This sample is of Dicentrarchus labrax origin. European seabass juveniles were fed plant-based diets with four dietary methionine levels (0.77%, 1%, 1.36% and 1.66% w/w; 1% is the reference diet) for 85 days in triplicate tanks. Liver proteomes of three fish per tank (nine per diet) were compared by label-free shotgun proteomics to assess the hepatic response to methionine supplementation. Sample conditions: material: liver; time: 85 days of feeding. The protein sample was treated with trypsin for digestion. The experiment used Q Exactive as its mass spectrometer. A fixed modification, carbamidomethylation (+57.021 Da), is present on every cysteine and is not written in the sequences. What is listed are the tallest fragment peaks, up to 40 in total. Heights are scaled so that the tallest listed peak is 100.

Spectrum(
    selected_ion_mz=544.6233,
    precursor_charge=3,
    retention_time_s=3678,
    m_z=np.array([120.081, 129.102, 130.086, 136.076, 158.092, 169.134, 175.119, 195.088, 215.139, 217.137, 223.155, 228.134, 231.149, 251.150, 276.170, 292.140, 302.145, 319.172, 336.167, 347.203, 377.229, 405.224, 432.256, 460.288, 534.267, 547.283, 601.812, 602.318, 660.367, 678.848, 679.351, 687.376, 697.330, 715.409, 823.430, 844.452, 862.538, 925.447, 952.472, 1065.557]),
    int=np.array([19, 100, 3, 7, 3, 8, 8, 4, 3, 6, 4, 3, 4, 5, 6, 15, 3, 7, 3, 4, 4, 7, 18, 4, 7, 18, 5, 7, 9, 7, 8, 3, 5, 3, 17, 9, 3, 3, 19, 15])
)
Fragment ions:
| m/z | ion |
|---|---|
| 120.081 | F immonium |
| 136.076 | Y immonium |
| 158.092 | y1-NH3 |
| 175.119 | y1 |
| 195.088 | int(GH) |
| 223.155 | int(HL-CO) |
| 251.150 | int(HL) |
| 276.170 | b2 |
| 292.140 | int(PGH) |
| 302.145 | y3-NH3 |
| 319.172 | y3 |
| 405.224 | int(PGHL) |
| 432.256 | y4 |
| 534.267 | int(PGHLE) |
| 547.283 | y5 |
| 601.812 | y10^2+ |
| 602.318 | y10^2+ iso1 |
| 660.367 | y6 |
| 678.848 | y12^2+ |
| 679.351 | y12^2+ iso1 |
| 697.330 | int(PGHLEY) |
| 823.430 | y7 |
| 952.472 | y8 |
| 1065.557 | y9 |
Interpretation: FKPGHLEYIDISGR
Chance of being right: 0.98
Modified residues: none
Calculated monoisotopic mass: 1630.8467 Da
Intensity explained: 58%
Observed mass: 1630.848 Da
Stretches of unproven order: F1-K2, P3-G4, S12-G13